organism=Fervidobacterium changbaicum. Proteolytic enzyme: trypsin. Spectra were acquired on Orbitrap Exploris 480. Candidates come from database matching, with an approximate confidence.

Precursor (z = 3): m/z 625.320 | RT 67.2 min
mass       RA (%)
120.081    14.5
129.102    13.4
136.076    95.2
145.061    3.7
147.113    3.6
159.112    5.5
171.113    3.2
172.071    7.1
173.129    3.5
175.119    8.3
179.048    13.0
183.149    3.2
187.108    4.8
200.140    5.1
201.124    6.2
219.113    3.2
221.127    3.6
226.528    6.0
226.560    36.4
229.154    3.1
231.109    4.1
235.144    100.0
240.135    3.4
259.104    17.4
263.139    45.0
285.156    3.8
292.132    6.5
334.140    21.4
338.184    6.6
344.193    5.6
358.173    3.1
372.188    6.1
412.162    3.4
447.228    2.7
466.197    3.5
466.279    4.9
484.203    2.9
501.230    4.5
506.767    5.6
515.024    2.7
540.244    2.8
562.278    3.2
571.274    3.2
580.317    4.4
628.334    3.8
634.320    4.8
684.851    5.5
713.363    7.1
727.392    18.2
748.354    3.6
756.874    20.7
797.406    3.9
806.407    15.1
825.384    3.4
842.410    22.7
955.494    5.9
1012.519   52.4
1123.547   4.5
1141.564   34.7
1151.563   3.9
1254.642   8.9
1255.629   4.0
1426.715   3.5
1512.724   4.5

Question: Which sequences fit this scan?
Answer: VYVSGNLEGIDFNKYR
Est. probability: 99%

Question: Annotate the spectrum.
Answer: a2 (235.144); immonium Y (136.076); y8 (1012.519); b2 (263.139); y9 (1141.564); y6 (842.410); y13^2 (756.874); y5 (727.392); int. SGN (259.104); y14^2 (806.407); immonium F (120.081); y10 (1254.642); y1 (175.119); int. GN (172.071); y12^2 (713.363); y2 (338.184); int. SGNL (372.188); y7 (955.494); y8^2 (506.767); b3-H2O (344.193); y11^2 (684.851); int. VS-CO (159.112); y3 (466.279); int. VS (187.108); y9-H2O (1123.547); y13 (1512.724); y4 (580.317); y14-H2O^2 (797.406); int. GNL (285.156); int. SG (145.061); y13-NH3^2 (748.354); y6-NH3 (825.384); y9-H2O^2 (562.278); int. GI (171.113); int. VSGN (358.173)